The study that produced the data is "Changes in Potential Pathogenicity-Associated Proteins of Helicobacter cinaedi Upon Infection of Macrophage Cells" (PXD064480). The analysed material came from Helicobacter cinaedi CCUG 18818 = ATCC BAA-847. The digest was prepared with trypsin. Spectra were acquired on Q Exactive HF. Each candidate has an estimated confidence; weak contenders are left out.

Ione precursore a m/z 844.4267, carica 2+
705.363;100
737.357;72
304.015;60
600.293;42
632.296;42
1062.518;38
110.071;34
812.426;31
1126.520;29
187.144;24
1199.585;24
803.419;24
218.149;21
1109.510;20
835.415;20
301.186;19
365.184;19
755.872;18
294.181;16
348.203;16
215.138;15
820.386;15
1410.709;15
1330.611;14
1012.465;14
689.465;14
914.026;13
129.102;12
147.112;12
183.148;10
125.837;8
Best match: LTPLHNKDEFGAM[+15.9949]AK (prob. 99%)
Mods: oxidation on M13; Backbone bonds with an ion: 7 of 14; Neutral mass: 1686.839 Da; Residues whose order the peaks leave open: L1-T2, P3-L4, K7-A12
Explained peaks:
- y(13)-CH4SO^2+, 705.363
- y(13)^2+, 737.357
- y(11)-CH4SO^2+, 600.293
- y(11)^2+, 632.296
- y(10)-CH4SO, 1062.518
- Imm-H, 110.071
- parent-CH4SO^2+, 812.426
- y(10), 1126.520
- a(2), 187.144
- y(2), 218.149
- parent-H2O^2+, 835.415
- y(3)-CH4SO, 301.186
- y(3), 365.184
- b(3)-H2O, 294.181
- int. PLH, 348.203
- b(2), 215.138
- y(8)-CH4SO, 820.386
- y(9), 1012.465
- y(1)-H2O, 129.102
- y(1), 147.112